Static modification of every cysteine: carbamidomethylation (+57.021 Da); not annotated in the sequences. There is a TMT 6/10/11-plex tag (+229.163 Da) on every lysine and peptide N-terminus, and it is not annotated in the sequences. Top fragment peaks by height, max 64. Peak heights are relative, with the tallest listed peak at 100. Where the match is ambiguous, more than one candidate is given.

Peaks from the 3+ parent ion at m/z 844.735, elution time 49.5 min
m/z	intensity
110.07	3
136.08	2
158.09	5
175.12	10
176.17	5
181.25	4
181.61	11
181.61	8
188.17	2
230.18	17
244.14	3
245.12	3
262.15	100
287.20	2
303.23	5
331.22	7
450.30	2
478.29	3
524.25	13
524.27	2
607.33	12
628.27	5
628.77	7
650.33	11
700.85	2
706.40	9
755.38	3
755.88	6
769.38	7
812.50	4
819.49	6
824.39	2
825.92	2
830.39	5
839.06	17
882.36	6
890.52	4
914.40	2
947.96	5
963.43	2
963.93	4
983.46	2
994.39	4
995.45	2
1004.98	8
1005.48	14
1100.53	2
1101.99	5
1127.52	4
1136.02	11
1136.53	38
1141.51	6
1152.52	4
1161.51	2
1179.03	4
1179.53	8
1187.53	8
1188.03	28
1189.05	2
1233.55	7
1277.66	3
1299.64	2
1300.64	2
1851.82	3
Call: TFEVLATNGDTHLGGEDFDSR and a sodium ion in place of a proton (+21.982 Da), position not fixed by the fragments (90%)
Protein's organism: Escherichia coli; Observed mass: 2531.183 Da
Fragment annotation:
- imm(H), 110.07
- y1-NH3, 158.09
- y1, 175.12
- y2-H2O, 244.14
- y2-NH3, 245.12
- y2, 262.15
- a1, 303.23
- b1, 331.22
- a2, 450.30
- b2, 478.29
- y4, 524.25
- b3, 607.33
- b4, 706.40
- b12²⁺, 769.38
- b5, 819.49
- b13²⁺, 825.92
- prec-NH3³⁺, 839.06
- y8, 882.36
- b6, 890.52
- y18²⁺, 963.43
- y18²⁺ 13C, 963.93
- y9, 995.45
- b17²⁺, 1004.98
- b17²⁺ 13C, 1005.48
- b19-NH3²⁺, 1127.52
- b19²⁺, 1136.02
- b20²⁺, 1179.53
- y11, 1233.55
- b10, 1299.64
- b10 13C, 1300.64

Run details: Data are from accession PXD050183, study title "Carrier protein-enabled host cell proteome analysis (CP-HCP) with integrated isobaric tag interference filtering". Sample origin: Escherichia coli. Recorded for this sample: strain: DH5-alpha; material: cell lysate digest; medium: LB broth. Peptides were produced with trypsin as the protease. Measured on Orbitrap Fusion (HCD).